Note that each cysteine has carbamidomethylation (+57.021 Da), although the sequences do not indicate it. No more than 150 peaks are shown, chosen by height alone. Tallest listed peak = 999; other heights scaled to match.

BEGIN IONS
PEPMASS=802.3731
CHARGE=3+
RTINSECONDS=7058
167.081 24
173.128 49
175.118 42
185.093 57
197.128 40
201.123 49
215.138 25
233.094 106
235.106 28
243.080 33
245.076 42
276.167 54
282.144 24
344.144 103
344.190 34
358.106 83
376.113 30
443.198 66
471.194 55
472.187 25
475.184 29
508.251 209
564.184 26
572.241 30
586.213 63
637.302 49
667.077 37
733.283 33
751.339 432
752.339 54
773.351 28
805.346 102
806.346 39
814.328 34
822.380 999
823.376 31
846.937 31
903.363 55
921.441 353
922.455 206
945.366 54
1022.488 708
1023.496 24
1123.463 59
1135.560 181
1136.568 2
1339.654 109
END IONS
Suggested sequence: EMDLDEVAYGFLTVANETMTR
ID confidence: confident
Also possible: none in contention
PTMs: none
Chemical formula: C103H161N25O37S2
Monoisotopic mass: 2404.0927 Da
Mass error: +2.0 ppm
Explained intensity: 86%
Species: Sordaria macrospora
Measured neutral mass: 2404.097 Da
Fragment matches: 175.118 y1, 276.167 y2, 508.251 y4, 637.302 y5, 751.339 y6, 822.380 y7, 921.441 y8, 1022.488 y9, 1135.560 y10, 1339.654 y12, 376.113 b3, 733.283 b6, 903.363 b8, 1123.463 b10, 805.346 y7-NH3, 243.080 b2-H2O, 358.106 b3-H2O, 471.194 b4-H2O, 586.213 b5-H2O, 814.328 b7-H2O, 233.094 a2, 173.128 int. TV-CO, 197.128 int. LT-H2O, 201.123 int. TV, 215.138 int. LT, 235.106 int. AY, 245.076 int. DE, 344.144 int. DLD, 475.184 int. MDLD, 752.339 y6+i, 806.346 y7-NH3+i, 1023.496 y9+i, 1136.568 y10+i

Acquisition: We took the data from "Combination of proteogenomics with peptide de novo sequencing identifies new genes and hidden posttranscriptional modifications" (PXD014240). Species of origin: Sordaria macrospora. Conditions of this sample: strain: R19027 (wild type); genotype: wild type; genome: PRJNA391581; material: mycelium; time: 7 days; medium: BMM liquid medium; method: trypsin digestion, pH 8. The proteins underwent trypsin digestion.